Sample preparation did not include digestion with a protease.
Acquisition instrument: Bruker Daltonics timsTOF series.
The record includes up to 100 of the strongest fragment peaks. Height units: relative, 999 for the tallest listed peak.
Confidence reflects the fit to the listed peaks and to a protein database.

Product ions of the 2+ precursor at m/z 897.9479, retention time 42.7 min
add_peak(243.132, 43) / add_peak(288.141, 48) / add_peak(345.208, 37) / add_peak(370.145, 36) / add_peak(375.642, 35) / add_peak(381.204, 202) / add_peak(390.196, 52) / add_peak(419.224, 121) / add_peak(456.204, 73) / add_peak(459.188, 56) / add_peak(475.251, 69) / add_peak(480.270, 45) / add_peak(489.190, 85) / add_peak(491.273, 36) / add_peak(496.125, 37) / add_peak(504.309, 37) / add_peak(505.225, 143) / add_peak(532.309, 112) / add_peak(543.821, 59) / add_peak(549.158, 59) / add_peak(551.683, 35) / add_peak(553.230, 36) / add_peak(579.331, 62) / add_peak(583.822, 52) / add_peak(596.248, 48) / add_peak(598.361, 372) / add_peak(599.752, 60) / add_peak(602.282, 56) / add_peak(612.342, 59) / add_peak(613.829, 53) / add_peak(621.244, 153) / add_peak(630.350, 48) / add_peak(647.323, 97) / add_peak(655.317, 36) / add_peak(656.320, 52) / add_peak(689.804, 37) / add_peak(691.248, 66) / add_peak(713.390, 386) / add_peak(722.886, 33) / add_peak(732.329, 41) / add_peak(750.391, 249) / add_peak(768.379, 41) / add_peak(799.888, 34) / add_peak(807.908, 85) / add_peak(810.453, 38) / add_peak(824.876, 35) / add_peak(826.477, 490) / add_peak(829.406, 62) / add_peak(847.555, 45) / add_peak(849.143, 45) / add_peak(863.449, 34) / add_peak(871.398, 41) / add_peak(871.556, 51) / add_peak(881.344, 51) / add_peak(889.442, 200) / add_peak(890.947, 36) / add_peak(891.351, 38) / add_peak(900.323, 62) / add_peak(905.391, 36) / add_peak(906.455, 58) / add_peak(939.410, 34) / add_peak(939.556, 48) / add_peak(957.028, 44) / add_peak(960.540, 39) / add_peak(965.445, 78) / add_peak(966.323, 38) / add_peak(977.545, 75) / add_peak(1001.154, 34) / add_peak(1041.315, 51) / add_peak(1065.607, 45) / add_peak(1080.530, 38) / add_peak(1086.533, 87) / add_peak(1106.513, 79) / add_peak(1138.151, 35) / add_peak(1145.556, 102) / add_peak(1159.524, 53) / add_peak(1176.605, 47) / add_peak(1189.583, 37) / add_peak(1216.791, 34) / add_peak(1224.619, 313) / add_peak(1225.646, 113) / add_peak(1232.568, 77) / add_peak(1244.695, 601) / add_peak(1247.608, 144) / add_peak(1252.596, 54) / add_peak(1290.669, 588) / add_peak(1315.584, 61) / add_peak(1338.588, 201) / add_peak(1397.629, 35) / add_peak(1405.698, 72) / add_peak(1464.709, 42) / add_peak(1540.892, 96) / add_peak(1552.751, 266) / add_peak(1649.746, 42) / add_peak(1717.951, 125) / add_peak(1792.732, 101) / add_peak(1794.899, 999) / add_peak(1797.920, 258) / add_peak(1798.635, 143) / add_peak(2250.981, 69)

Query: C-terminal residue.
Y, tyrosine.

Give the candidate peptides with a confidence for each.
LEFDPESNINGVVKAY
Est. probability: 0.99

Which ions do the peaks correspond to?
y3	381.204
y4	480.270
y5	579.331
y7	750.391
y9	977.545
y12	1290.669
y13	1405.698
y14	1552.751
b2	243.132
b3	390.196
b4	505.225
b5	602.282
b10	1159.524
b12	1315.584
y9-NH3	960.540
y11-NH3	1176.605
y14-NH3++	768.379
b13-NH3	1397.629
prec-NH3++	889.442
prec	1794.899
internal EFDP	489.190